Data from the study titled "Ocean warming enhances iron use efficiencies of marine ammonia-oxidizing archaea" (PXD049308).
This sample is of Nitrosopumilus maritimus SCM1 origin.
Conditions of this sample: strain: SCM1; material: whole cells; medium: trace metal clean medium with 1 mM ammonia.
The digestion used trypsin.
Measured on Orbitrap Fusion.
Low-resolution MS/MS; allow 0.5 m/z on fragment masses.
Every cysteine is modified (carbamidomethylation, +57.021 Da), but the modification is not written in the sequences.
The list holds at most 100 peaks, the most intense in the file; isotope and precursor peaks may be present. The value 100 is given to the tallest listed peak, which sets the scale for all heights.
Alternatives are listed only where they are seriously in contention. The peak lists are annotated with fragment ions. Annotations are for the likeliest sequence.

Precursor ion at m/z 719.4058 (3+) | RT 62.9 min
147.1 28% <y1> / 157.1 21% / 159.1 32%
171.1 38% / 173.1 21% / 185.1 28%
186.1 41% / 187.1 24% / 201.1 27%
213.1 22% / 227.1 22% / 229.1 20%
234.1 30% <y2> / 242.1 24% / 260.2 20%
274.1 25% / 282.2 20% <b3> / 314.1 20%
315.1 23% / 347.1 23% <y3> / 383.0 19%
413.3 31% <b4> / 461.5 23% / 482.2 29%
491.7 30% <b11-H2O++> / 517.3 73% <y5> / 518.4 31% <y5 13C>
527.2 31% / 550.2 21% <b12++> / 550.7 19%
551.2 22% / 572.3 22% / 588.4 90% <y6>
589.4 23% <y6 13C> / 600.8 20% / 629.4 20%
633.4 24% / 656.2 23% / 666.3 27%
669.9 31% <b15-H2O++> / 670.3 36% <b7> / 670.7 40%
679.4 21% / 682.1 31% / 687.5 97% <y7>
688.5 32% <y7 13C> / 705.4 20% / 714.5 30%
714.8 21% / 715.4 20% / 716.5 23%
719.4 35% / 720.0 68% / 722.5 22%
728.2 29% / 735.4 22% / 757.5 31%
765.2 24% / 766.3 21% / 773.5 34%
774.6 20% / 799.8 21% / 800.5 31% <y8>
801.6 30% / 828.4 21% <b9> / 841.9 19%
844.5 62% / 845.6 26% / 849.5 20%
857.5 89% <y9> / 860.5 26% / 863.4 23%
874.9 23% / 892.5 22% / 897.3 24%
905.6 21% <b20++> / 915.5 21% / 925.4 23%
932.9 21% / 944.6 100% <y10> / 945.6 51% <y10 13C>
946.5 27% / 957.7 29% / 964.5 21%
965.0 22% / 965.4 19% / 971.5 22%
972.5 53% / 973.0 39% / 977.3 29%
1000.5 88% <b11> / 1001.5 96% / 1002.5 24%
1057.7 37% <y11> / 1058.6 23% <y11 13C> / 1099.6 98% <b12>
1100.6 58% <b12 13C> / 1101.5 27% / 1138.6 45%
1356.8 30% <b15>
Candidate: IPAMTVGGTGDVLSGLVAGLLSK
Assignment confidence: 0.99
Alternative assignments: nothing close
Modifications: none
Molecular formula: C95H166N24O30S
Calculated monoisotopic mass: 2155.1922 Da
Precursor error: +1.5 ppm
Cleavages seen: 15 of 22
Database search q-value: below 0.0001
Protein match: ADP-dependent (S)-NAD(P)H-hydrate dehydratase (nnrD, A9A498)
Residues: 215-237
Taxon: Nitrosopumilus maritimus